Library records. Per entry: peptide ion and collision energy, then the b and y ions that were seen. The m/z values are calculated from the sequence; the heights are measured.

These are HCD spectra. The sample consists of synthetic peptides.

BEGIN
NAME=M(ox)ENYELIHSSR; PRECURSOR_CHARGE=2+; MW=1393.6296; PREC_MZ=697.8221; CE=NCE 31
M/Z       abundance ion
=============================
1247.60   103       y10+
1118.56   547       y9+
1046.46   25        b8+
1004.52   525       y8+
909.40    25        b7+
841.45    642       y7+
796.32    68        b6+
712.41    593       y6+
683.23    110       b5+
624.30    49        y10++
599.33    528       y5+
559.78    130       y9++
554.19    136       b4+
502.76    77        y8++
486.24    999       y4+
421.23    24        y7++
391.13    289       b3+
349.18    446       y3+
277.09    363       b2+
262.15    115       y2+
175.12    98        y1+
END

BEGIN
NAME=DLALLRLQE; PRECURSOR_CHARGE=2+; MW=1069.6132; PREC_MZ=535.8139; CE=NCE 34
M/Z       abundance ion
=============================
923.57    42        b8+
842.51    823       y7+
795.51    40        b7+
771.47    573       y6+
682.42    84        b6+
658.39    699       y5+
545.30    253       y4+
526.32    4         b5+
421.76    5         y7++
413.24    77        b4+
398.26    9         b7++
389.20    25        y3+
386.24    17        y6++
341.72    5         b6++
329.70    2         y5++
300.16    660       b3+
276.12    40        y2+
229.12    999       b2+
148.06    119       y1+
END

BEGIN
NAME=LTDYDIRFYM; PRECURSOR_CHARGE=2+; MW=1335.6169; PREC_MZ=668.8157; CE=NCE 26
M/Z       abundance ion
=============================
1223.54   383       y9+
1122.49   999       y8+
1024.51   365       b8+
1007.47   332       y7+
844.40    376       y6+
729.38    263       y5+
616.29    274       y4+
608.26    215       b5+
330.17    192       b3+
313.12    586       y2+
215.14    404       b2+
150.06    189       y1+
END

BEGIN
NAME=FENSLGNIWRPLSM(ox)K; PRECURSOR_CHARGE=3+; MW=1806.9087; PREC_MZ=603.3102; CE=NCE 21
M/Z       abundance ion
=============================
933.50    7         y7+
830.93    126       y14++
766.41    999       y13++
757.89    69        b13++
747.42    5         y6+
714.38    4         b12++
709.38    205       y12++
665.87    144       y11++
609.33    331       y10++
580.82    20        y9++
523.79    14        y8++
478.19    32        b4+
467.25    23        y7++
391.16    50        b3+
381.18    3         y3+
374.21    10        y6++
277.12    332       b2+
147.11    7         y1+
END

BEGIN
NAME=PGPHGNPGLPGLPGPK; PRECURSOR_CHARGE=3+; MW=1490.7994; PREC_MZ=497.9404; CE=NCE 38
M/Z       abundance ion
=============================
827.42    75        b9+
778.48    14        y8+
714.33    380       b8+
665.40    664       y7+
568.35    272       y6+
560.26    366       b6+
511.32    74        y5+
446.21    58        b5+
398.24    999       y4+
389.19    46        b4+
357.67    231       b8++
333.20    391       y7++
329.16    110       b7++
301.19    116       y3+
280.63    126       b6++
252.13    29        b3+
244.17    191       y2+
223.61    12        b5++
155.08    242       b2+
147.11    105       y1+
END

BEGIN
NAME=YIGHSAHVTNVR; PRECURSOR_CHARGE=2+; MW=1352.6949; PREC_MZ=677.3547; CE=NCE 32
M/Z       abundance ion
=============================
1190.64   16        y11+
1179.59   22        b11+
1080.52   24        b10+
1077.55   474       y10+
1020.53   54        y9+
883.47    959       y8+
865.43    112       b8+
796.44    478       y7+
766.36    53        b7+
725.41    442       y6+
629.30    99        b6+
595.82    229       y11++
590.30    17        b11++
588.35    233       y5+
558.27    105       b5+
540.76    18        b10++
539.28    999       y10++
510.77    398       y9++
489.28    268       y4+
471.24    160       b4+
442.24    94        y8++
388.23    56        y3+
363.21    45        y6++
334.18    29        b3+
277.15    89        b2+
274.19    46        y2+
175.12    171       y1+
END

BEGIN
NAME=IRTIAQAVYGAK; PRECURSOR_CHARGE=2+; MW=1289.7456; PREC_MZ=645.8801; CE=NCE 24
M/Z       abundance ion
=============================
1144.65   936       b11+
1073.61   417       b10+
1021.57   368       y10+
1016.59   756       b9+
853.53    999       b8+
807.44    154       y8+
754.46    424       b7+
736.40    73        y7+
683.42    98        b6+
608.34    99        y6+
572.83    101       b11++
537.31    425       b10++
537.30    425       y5+
508.80    96        b9++
484.32    61        b4+
438.23    932       y4+
427.27    98        b8++
377.73    90        b7++
275.17    609       y3+
270.19    82        b2+
218.15    271       y2+
147.11    636       y1+
END

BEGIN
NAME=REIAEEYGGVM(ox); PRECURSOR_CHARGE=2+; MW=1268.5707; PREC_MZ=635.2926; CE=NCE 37
M/Z       abundance ion
=============================
1104.53   103       b10+
1005.46   630       b9+
948.44    127       b8+
891.42    86        b7+
728.36    390       b6+
599.31    151       b5+
542.23    18        y5+
474.72    8         b8++
470.27    63        b4+
446.21    5         b7++
399.24    29        b3+
379.16    45        y4+
364.68    7         b6++
322.14    30        y3+
286.15    37        b2+
265.12    152       y2+
166.05    999       y1+
END